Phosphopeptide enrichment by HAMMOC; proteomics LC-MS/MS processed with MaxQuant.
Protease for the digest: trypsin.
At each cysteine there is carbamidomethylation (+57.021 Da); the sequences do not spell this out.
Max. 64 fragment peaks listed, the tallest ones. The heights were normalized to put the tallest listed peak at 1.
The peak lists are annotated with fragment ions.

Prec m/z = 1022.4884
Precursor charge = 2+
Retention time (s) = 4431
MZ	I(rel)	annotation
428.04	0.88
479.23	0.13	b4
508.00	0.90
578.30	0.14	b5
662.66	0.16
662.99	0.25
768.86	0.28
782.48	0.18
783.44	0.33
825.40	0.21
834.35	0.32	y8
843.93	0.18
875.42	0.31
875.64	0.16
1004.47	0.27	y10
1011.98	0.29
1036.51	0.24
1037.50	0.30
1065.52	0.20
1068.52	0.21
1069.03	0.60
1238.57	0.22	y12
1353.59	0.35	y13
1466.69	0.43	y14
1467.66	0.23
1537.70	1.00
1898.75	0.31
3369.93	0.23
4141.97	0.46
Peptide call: AFIM[Oxidation]VLDSFGIGATEDADR
Certainty: high
Modifications: oxidation on M4 | Chemical formula: C89H138N22O31S | Calculated mass: 2042.9619 Da | Precursor error: +0.2 ppm | Matched intensity: 19% | Cleavages seen: 6 of 18 | Measured neutral mass: 2042.962 Da | Order not fixed by the main ion series: A1-M4, S8-F9, G10-I11, G12-R19